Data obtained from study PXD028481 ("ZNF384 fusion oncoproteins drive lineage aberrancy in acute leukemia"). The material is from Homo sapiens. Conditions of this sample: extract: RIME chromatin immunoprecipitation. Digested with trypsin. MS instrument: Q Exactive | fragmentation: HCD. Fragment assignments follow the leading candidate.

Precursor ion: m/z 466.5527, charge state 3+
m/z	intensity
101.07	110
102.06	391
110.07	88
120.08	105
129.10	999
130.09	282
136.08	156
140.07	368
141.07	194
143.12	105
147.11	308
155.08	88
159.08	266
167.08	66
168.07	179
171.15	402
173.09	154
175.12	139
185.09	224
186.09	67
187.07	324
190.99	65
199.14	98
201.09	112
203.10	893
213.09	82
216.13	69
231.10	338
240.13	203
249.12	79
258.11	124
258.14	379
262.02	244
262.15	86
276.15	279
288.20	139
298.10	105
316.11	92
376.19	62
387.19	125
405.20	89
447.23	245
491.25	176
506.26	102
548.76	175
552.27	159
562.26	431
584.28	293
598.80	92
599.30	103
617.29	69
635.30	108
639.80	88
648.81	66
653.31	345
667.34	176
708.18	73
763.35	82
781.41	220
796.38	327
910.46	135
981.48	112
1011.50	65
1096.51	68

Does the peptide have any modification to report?
No.

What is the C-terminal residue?
Lysine (K)

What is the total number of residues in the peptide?
Number of residues: 12.

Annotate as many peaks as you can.
y1	147.11
y2	276.15
y3	405.20
y3++	203.10
y4	552.27
y5	653.31
y6	781.41
y7	910.46
y8	981.48
y8++	491.25
y9	1096.51
y9++	548.76
y10++	584.28
y11++	648.81
b2	231.10
y1-H2O	129.10
y1-NH3	130.09
y2-H2O	258.14
y3-H2O	387.19
y5-H2O	635.30
y11-H2O++	639.80
b2-H2O	213.09
int(ADA)	258.11
int(EAD-H2O)	298.10
int(EAD)	316.11
int(EKTF)	506.26
imm(E)	102.06
imm(F)	120.08

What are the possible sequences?
TEADAEKTFEEK
P(correct): 0.99